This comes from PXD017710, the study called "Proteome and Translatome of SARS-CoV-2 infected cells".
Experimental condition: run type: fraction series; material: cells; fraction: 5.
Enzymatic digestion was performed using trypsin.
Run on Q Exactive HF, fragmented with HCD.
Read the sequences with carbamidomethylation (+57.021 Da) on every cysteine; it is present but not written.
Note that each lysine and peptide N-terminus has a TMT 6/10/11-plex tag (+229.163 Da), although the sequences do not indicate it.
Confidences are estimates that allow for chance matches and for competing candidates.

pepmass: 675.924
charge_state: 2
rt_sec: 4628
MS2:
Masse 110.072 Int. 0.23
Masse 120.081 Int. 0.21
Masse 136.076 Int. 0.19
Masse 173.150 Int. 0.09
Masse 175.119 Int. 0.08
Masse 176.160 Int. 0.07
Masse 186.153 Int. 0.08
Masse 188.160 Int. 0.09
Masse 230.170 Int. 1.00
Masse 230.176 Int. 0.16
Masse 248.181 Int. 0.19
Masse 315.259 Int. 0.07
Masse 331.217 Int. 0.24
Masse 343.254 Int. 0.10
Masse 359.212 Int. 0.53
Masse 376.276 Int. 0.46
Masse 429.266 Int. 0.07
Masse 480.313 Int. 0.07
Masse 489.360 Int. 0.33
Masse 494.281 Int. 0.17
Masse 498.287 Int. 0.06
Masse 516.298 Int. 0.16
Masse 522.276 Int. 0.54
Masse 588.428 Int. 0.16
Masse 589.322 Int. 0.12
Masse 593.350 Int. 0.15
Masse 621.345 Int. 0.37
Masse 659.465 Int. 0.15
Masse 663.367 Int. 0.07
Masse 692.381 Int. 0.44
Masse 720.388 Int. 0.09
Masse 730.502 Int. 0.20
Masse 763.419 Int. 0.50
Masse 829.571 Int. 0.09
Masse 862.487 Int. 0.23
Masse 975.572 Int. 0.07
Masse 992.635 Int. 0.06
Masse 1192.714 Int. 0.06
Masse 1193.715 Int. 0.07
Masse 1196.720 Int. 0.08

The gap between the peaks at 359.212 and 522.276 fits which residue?
It works out to 163.064, which fits tyrosine (Y) (residue mass 163.063).

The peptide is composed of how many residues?
The peptide has 8 residues.

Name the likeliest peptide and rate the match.
  EYVAAVLK (almost certain)

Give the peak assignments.
immonium Y (136.076), cleaved tag (230.170), a1 (331.217), b1 (359.212), y1 (376.276), y2 (489.360), a2 (494.281), b2 (522.276), y3 (588.428), a3 (593.350), b3 (621.345), y4 (659.465), b4 (692.381), y5 (730.502), b5 (763.419), y6 (829.571), b6 (862.487), b7 (975.572), y7 (992.635)